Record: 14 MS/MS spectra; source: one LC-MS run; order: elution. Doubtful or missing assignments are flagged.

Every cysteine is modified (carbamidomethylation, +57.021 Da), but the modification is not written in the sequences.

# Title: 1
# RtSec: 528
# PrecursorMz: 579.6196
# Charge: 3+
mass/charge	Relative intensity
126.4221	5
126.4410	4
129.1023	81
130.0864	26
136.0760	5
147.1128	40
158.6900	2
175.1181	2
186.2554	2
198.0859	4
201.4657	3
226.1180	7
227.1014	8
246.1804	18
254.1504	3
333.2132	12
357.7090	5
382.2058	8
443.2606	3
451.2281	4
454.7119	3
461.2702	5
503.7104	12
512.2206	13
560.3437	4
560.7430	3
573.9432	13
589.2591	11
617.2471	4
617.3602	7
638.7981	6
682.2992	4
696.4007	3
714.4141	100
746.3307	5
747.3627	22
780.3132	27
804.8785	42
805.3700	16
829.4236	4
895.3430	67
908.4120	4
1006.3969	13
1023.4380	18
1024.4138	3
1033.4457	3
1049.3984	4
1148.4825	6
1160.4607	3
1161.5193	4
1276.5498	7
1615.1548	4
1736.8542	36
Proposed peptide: KDYS(+27.99)KEEDPGVQSVK
Estimated confidence: fairly confident
Could also be: none close
Matched peaks:
- y1-H2O, 129.10
- y1-NH3, 130.09
- imm. Y, 136.08
- y1, 147.11
- b2-H2O, 226.12
- b2-NH3, 227.10
- y2, 246.18
- internal PGV, 254.15
- y3, 333.21
- y7 2+, 357.71
- internal PGVQ, 382.21
- y4-H2O, 443.26
- b7 2+, 454.71
- y4, 461.27
- b8-NH3 2+, 503.71
- b8 2+, 512.22
- y5, 560.34
- b9 2+, 560.74
- precursor-NH3 3+, 573.94
- b10 2+, 589.26
- y6, 617.36
- b11 2+, 638.80
- y7-H2O, 696.40
- y7, 714.41
- b13 2+, 746.33
- y13 2+, 747.36
- y14 2+, 804.88
- b7, 908.41
- b8-NH3, 1006.40
- b8, 1023.44
- b10-NH3, 1160.46
- b11, 1276.55

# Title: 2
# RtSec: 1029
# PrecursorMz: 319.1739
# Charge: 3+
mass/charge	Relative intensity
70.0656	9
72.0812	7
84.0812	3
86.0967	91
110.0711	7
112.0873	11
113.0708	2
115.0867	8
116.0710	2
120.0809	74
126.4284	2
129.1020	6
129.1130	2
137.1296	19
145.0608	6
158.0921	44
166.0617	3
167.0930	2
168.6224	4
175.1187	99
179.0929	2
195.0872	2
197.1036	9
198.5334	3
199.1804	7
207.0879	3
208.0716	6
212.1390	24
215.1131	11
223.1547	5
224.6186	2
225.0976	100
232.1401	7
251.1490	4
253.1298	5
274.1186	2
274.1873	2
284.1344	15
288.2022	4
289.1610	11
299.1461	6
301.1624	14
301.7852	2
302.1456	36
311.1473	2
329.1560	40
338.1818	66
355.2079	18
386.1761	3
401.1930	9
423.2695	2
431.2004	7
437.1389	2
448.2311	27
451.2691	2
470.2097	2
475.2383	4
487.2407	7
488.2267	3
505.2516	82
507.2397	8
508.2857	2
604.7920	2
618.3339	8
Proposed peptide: SHIIGFS(-18.01)GR
Estimated confidence: fairly confident
Could also be: none close
Matched peaks:
- imm. L/I, 86.10
- imm. H, 110.07
- imm. R-NH3, 112.09
- imm. F, 120.08
- imm. R, 129.11
- y1-NH3, 158.09
- y1, 175.12
- a2, 197.10
- b2-H2O, 207.09
- y2-NH3, 215.11
- internal HI-CO, 223.15
- y4 2+, 224.62
- b2, 225.10
- y2, 232.14
- internal HI, 251.15
- y5 2+, 253.13
- internal GFS(-18.01), 274.12
- y3-NH3, 284.13
- y3, 301.16
- b3, 338.18
- a4, 423.27
- y4-NH3, 431.20
- y4, 448.23
- b4, 451.27
- y5-H2O, 487.24
- y5-NH3, 488.23
- y5, 505.25
- b5, 508.29
- y6, 618.33

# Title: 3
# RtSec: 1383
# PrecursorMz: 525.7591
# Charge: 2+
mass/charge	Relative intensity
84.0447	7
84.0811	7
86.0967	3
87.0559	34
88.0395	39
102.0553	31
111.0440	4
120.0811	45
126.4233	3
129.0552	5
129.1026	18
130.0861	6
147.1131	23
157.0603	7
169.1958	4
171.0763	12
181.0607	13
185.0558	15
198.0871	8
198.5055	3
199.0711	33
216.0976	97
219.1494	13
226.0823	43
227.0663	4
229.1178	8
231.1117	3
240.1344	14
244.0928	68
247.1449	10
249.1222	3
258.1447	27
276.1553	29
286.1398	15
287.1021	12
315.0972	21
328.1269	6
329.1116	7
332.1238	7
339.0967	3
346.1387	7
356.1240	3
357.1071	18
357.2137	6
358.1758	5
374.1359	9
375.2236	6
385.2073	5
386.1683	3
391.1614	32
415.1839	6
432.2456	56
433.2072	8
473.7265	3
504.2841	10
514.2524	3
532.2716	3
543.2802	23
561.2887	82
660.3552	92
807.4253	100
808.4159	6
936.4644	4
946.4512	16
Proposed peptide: NEFVEGVEK
Estimated confidence: confident
Could also be: none close
Matched peaks:
- imm. E-H2O, 84.04
- imm. K-NH3, 84.08
- a1, 87.06
- imm. E, 102.06
- imm. F, 120.08
- y1-H2O, 129.10
- y1-NH3, 130.09
- y1, 147.11
- a2, 216.10
- internal FV-CO, 219.15
- b2-H2O, 226.08
- b2-NH3, 227.07
- internal VE, 229.12
- b2, 244.09
- internal FV, 247.14
- y2-H2O, 258.14
- y2, 276.16
- internal VEG, 286.14
- y3-H2O, 357.21
- b3-NH3, 374.14
- y3, 375.22
- internal VEGV, 385.21
- b3, 391.16
- internal EGVE, 415.18
- y4, 432.25
- internal FVEG, 433.21
- y5-H2O, 543.28
- y5, 561.29
- y6, 660.36
- y7, 807.43
- y8, 936.46

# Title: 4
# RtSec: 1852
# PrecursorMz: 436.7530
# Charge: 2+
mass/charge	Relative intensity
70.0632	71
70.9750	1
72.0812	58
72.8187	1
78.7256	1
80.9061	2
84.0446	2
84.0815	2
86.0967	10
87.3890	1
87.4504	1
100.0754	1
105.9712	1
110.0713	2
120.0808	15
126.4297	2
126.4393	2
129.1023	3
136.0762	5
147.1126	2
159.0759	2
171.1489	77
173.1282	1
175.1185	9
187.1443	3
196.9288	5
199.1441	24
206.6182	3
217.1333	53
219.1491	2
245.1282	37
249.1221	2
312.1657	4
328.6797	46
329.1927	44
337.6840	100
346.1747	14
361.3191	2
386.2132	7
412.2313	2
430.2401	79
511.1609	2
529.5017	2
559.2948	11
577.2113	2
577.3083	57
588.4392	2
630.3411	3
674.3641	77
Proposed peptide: VVPFTPGR
Estimated confidence: confident
Could also be: none close
Matched peaks:
- imm. P, 70.06
- imm. V, 72.08
- imm. F, 120.08
- a2, 171.15
- y1, 175.12
- b2, 199.14
- y4-H2O 2+, 206.62
- internal PF-CO, 217.13
- internal PF, 245.13
- internal FT, 249.12
- y3-NH3, 312.17
- y6-H2O 2+, 328.68
- y3, 329.19
- y6 2+, 337.68
- internal PFT, 346.17
- y4-H2O, 412.23
- y4, 430.24
- y5-H2O, 559.29
- y5, 577.31
- y6, 674.36

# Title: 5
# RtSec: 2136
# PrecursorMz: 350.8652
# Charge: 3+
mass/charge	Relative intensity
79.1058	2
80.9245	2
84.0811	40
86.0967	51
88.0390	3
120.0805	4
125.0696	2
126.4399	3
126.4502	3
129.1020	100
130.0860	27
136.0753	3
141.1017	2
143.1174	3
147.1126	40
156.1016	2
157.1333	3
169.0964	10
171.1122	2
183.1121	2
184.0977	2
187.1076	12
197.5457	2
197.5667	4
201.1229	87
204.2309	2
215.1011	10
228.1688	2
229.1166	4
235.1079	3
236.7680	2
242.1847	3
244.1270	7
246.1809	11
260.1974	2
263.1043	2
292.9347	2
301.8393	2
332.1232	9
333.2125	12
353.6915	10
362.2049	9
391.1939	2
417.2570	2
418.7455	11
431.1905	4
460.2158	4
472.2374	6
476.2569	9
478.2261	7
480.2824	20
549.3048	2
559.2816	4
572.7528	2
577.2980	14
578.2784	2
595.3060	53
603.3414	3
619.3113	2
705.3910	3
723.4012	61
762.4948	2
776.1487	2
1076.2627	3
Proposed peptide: VDIKDFSVK
Estimated confidence: confident
Could also be: none close
Matched peaks:
- imm. K-NH3, 84.08
- imm. L/I, 86.10
- imm. D, 88.04
- imm. F, 120.08
- y1-H2O, 129.10
- y1-NH3, 130.09
- y1, 147.11
- a2, 187.11
- internal DI-CO, 201.12
- b2, 215.10
- y2-H2O, 228.17
- internal DI, 229.12
- internal FS, 235.11
- internal IK, 242.18
- internal KD, 244.13
- y2, 246.18
- internal DF, 263.10
- y3, 333.21
- y6-NH3 2+, 353.69
- y6 2+, 362.20
- internal KDF, 391.19
- y7 2+, 418.75
- internal DIKD, 472.24
- y8 2+, 476.26
- internal KDFS, 478.23
- y4, 480.28
- y5-H2O, 577.30
- y5-NH3, 578.28
- y5, 595.31
- y6-H2O, 705.39
- y6, 723.40

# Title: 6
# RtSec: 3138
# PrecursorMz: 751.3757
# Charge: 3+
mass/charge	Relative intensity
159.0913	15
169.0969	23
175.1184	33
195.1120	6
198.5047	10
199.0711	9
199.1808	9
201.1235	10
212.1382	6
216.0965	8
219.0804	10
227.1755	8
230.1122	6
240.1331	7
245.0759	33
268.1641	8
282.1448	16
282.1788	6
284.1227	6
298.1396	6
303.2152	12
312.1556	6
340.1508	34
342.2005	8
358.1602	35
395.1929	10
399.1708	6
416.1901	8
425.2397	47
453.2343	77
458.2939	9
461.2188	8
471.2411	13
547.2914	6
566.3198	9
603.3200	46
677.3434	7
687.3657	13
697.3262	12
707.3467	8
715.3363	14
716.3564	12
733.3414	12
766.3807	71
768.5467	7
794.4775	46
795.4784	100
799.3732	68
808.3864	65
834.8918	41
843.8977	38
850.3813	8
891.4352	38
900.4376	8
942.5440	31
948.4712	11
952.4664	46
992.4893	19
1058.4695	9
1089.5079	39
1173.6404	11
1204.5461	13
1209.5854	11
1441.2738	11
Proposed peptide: unknown

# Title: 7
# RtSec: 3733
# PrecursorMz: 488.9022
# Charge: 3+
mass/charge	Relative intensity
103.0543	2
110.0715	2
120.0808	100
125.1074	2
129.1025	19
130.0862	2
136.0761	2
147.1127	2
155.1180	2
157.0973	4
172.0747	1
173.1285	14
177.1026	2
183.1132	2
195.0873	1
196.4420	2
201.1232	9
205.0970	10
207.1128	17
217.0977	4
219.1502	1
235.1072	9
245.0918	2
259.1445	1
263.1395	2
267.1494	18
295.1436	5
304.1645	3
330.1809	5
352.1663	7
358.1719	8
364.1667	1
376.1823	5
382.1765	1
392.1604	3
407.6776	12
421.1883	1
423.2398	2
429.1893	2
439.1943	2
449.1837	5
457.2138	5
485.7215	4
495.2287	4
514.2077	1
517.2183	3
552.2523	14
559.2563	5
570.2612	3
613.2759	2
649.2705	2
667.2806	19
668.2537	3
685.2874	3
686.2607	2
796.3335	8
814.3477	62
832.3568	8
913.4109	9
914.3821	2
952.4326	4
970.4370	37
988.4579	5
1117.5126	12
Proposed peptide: no peptide assigned

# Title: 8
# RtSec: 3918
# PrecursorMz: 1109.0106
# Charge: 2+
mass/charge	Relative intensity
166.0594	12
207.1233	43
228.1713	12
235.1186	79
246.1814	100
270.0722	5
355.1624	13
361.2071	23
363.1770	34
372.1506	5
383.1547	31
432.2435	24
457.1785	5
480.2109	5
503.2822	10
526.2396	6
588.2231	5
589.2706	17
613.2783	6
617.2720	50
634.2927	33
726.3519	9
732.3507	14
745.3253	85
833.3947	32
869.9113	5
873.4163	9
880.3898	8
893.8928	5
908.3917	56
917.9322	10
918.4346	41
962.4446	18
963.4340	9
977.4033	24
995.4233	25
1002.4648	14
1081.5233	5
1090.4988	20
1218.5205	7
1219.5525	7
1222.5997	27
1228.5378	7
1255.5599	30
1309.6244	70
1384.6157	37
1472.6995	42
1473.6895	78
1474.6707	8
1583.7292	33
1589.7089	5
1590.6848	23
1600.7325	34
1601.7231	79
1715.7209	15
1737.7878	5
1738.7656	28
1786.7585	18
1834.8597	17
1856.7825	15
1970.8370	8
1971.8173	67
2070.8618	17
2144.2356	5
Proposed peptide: DN(-17.03)GLPHQYSLFETDNAADVK
Estimated confidence: leaning
Could also be: none close
Matched peaks:
- internal PH-CO, 207.12
- y2-H2O, 228.17
- internal PH, 235.12
- y2, 246.18
- b3, 270.07
- a4, 355.16
- y3, 361.21
- internal PHQ, 363.18
- internal DNAA, 372.15
- b4, 383.15
- y4, 432.24
- b5, 480.21
- y5, 503.28
- internal PHQY, 526.24
- a6, 589.27
- b6, 617.27
- internal PHQYSL, 726.35
- y7, 732.35
- b7, 745.33
- y8, 833.39
- a8, 880.39
- b8, 908.39
- y16 2+, 917.93
- y9, 962.44
- b9-H2O, 977.40
- b9, 995.42
- b10-H2O, 1090.50
- y11, 1222.60
- b11, 1255.56
- y12, 1309.62
- b12, 1384.62
- y13, 1472.70
- y14-NH3, 1583.73
- y14, 1600.73
- y15, 1737.79
- y16, 1834.86
- b17, 1856.78
- b18, 1971.82

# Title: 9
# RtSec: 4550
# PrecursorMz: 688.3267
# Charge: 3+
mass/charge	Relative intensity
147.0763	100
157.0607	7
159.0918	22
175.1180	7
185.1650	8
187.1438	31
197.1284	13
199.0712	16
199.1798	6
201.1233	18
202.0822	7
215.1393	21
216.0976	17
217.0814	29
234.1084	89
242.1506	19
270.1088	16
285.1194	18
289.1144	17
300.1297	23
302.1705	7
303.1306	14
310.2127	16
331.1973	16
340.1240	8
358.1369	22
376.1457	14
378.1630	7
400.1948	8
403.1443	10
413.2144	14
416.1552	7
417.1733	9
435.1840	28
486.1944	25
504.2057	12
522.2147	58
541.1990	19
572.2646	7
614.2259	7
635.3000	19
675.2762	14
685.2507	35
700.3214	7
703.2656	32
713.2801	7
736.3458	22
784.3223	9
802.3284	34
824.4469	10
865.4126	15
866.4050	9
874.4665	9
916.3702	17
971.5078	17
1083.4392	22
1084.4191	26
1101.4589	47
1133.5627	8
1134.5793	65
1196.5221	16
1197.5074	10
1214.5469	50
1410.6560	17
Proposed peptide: ASEDGGWVNGQIITISGGSSQ
Estimated confidence: confident
Could also be: none close
Matched peaks:
- y1, 147.08
- imm. W, 159.09
- internal IT-CO, 187.14
- internal IT-H2O, 197.13
- internal IS, 201.12
- internal SGG, 202.08
- internal IT, 215.14
- y2-H2O, 216.10
- y2-NH3, 217.08
- y2, 234.11
- internal QI, 242.15
- b3-H2O, 270.11
- internal SGGS, 289.11
- internal NGQ, 300.13
- internal TIS, 302.17
- y3-H2O, 303.13
- y4, 378.16
- internal WVN, 400.19
- b4, 403.14
- internal NGQI, 413.21
- internal DGGW, 416.16
- y5-H2O, 417.17
- y5, 435.18
- y6-H2O, 504.21
- y6, 522.21
- y7, 635.30
- a7, 675.28
- b7-H2O, 685.25
- b7, 703.27
- y8, 736.35
- b8-H2O, 784.32
- b8, 802.33
- b9, 916.37
- b11-H2O, 1083.44
- b11-NH3, 1084.42
- b11, 1101.46
- b12-H2O, 1196.52
- b12-NH3, 1197.51
- b12, 1214.55
- b14-H2O, 1410.66

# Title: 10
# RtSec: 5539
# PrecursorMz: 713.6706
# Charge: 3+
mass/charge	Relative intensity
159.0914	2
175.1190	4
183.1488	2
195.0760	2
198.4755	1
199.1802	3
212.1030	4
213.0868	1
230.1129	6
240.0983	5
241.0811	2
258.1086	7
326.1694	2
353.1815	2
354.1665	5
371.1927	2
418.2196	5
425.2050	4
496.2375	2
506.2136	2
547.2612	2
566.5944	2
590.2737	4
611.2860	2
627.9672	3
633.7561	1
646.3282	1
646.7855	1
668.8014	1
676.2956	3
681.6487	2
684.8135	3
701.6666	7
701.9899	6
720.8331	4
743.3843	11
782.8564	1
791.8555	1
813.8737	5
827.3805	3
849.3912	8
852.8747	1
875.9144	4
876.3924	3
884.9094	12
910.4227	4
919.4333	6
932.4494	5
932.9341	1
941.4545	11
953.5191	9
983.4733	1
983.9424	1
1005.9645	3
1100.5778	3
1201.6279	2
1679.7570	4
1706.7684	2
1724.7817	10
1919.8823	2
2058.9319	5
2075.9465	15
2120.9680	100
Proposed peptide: unidentified

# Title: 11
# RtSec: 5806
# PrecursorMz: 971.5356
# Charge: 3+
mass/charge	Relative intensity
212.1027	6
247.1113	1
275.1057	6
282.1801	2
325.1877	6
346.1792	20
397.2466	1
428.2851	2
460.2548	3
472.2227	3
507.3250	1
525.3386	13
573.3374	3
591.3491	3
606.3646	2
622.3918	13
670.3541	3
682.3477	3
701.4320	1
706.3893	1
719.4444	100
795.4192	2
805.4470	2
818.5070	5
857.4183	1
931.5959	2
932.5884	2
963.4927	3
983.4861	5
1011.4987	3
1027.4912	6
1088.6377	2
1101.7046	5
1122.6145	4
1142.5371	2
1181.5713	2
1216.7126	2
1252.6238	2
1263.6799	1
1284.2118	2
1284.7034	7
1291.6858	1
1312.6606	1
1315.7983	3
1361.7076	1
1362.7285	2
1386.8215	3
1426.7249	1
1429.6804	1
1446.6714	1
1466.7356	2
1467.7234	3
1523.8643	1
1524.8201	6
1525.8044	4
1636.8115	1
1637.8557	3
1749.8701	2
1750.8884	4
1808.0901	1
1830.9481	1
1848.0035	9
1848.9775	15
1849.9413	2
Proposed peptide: VVM(+15.99)PNIYASN(+0.98)GLIHAVDGILVPPPPALK
Estimated confidence: leaning
Could also be: none close
Matched peaks:
- internal PN, 212.10
- internal VM(+15.99), 247.11
- b3-CH4SO, 282.18
- internal PNI, 325.19
- b3, 346.18
- y4, 428.29
- internal PPPPA, 460.25
- internal M(+15.99)PNI, 472.22
- y5, 525.34
- internal PPPPAL, 573.34
- y6, 622.39
- b6, 670.35
- y7, 719.44
- y8, 818.51
- y9, 931.60
- y11, 1101.70
- y25 2+, 1284.21
- b25 2+, 1291.69
- y13, 1315.80
- y14, 1386.82

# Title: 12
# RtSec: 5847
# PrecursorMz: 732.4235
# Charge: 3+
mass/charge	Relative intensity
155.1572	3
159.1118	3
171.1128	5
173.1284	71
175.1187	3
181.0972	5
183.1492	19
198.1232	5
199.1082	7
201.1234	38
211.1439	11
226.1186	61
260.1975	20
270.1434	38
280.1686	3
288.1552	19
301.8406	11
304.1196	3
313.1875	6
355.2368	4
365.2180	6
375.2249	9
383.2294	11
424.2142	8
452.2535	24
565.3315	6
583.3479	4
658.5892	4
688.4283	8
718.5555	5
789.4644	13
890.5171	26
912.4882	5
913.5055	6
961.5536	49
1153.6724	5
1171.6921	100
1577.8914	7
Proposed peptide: SLSLSLPTPQPLATTSILDIK
Estimated confidence: fairly confident
Could also be: none close
Matched peaks:
- internal PT-CO, 171.11
- a2, 173.13
- internal PT-H2O, 181.10
- internal LP-CO, 183.15
- internal PQ-CO, 198.12
- internal PT, 199.11
- b2, 201.12
- internal LP, 211.14
- internal PQ, 226.12
- y2, 260.20
- b3-H2O, 270.14
- b3, 288.16
- y3, 375.22
- b4-H2O, 383.23
- b6-H2O, 583.35
- y6, 688.43
- y7, 789.46
- y8, 890.52
- y9, 961.55
- y11-H2O, 1153.67
- y11, 1171.69
- y15-NH3, 1577.89

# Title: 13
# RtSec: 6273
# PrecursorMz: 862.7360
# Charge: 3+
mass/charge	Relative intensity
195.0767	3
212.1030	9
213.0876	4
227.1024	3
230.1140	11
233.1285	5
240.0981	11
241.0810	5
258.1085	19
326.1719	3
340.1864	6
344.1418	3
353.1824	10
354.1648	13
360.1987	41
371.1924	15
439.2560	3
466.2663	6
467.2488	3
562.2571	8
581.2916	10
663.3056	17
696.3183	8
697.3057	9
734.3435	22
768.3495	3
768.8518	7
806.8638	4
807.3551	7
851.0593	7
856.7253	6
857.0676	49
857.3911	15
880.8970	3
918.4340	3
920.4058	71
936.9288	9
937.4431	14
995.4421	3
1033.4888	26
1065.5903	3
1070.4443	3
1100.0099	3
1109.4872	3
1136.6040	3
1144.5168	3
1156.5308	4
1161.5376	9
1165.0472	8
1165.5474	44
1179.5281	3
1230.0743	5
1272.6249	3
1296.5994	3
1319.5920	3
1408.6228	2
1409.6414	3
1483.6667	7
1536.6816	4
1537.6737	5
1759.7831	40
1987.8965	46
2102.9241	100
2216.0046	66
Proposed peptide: QELLDDIFEAASAQLGEATSDQGR with a sodium ion in place of a proton (+21.982 Da); the site is not settled
Estimated confidence: fairly confident
Could also be: none close
Matched peaks:
- a2, 230.11
- b2-H2O, 240.10
- b2-NH3, 241.08
- b2, 258.11
- b3-H2O, 353.18
- b3-NH3, 354.16
- y3, 360.20
- b3, 371.19
- b4-H2O, 466.27
- b4-NH3, 467.25
- y5, 562.26
- b5-H2O, 581.29
- y6, 663.31
- b6-H2O, 696.32
- b6-NH3, 697.31
- y7, 734.34
- y16 2+, 806.86
- precursor-H2O 3+, 856.73
- precursor-NH3 3+, 857.07
- y9, 920.41
- y18 2+, 936.93
- y10, 1033.49
- y11-NH3, 1144.52
- y22-NH3 2+, 1156.53
- y11, 1161.54
- y22 2+, 1165.05
- b13-NH3, 1408.62
- b14-NH3, 1536.68
- b14-NH3 isotope, 1537.67
- y17, 1759.78
- y19, 1987.90
- y20, 2102.92
- y21, 2216.00

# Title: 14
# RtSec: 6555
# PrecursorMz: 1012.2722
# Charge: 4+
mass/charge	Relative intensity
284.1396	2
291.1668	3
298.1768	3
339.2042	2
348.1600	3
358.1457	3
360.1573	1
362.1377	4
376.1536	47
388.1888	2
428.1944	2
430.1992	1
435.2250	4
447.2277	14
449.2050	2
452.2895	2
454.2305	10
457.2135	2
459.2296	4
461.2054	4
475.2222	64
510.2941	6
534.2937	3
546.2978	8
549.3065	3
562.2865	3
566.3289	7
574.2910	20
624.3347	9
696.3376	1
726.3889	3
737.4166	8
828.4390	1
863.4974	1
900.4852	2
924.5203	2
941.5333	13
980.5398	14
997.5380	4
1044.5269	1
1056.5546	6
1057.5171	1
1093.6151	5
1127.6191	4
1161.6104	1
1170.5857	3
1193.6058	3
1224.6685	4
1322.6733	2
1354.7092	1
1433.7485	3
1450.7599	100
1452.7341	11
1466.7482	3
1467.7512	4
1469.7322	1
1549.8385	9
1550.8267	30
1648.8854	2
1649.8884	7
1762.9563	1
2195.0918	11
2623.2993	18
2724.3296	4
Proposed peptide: LEGYVPVAALNPVTPWGSPSSPLMIFEHN(+0.98)GHAVAFLAR
Estimated confidence: fairly confident
Could also be: none close
Matched peaks:
- a5, 534.29
- b5, 562.29
- b9, 900.49
- y9-NH3, 924.52
- y9, 941.53
- y10, 1056.55
- b11, 1127.62
- y11, 1193.61
- b12, 1224.67
- y12, 1322.67
- y13, 1469.73
- y20, 2195.09

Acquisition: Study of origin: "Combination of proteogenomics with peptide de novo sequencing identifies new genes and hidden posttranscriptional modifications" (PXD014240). Species: Sordaria macrospora. Proteins were proteolysed with trypsin.